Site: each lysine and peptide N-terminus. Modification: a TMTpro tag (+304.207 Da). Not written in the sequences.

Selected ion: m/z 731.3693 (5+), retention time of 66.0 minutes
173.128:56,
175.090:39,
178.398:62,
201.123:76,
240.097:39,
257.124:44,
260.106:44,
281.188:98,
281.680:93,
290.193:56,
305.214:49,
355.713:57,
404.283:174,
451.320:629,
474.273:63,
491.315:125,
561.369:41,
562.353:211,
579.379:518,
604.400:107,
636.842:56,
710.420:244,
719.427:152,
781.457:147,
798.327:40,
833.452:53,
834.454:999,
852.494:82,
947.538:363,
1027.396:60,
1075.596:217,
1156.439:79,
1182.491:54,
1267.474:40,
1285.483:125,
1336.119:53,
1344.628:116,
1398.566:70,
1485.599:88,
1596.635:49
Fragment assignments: 451.320 (y1 +K), 579.379 (y2 +Q), 290.193 (y2^2), 710.420 (y3 +M), 355.713 (y3^2), 781.457 (y4 +A), 852.494 (y5 +A), 404.283 (b1 +V), 491.315 (b2 +S), 604.400 (b3 +L), 719.427 (b4 +D), 834.454 (b5 +D), 947.538 (b6 +L), 1075.596 (b7 +Q), 1344.628 (b21^2), 561.369 (y2-H2O), 562.353 (y2-NH3), 281.680 (y2-NH3^2), 1336.119 (b21-NH3^2), 173.128 (internal SL-CO), 201.123 (internal SL), 257.124 (internal QQ), 260.106 (internal MQ), 305.214 (intact tag)
Sequences that fit:
#1 VSLDDLQQSIEEDEDHVQSTDIAAMQK [99%]
PTMs: only the fixed ones
Chemical formula: C141[13C]14H252N36[15N]4O58S
Precursor mass error: +0.8 ppm
Intensity explained: 82%
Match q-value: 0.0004
Precursor neutral mass: 3651.810 Da

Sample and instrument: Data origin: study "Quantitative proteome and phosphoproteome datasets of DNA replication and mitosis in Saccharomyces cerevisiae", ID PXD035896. Sample organism: Saccharomyces cerevisiae. The study profiles proteome and phosphoproteome changes during S-phase progression and mitotic arrest in budding yeast. Triplicate cultures were synchronized in G1 with alpha factor and released into fresh medium (harvested at 30 and 40 min, early and late S-phase) or into nocodazole (harvested at 90 min, mitotic arrest). Samples were multiplexed with TMT isobaric tags. Experimental condition: strain: W303; material: cells; genotype: wild type; medium: YEPD (yeast extract, peptone, glucose); method: TMT isobaric labelling. Protease: trypsin. Fragmented by HCD.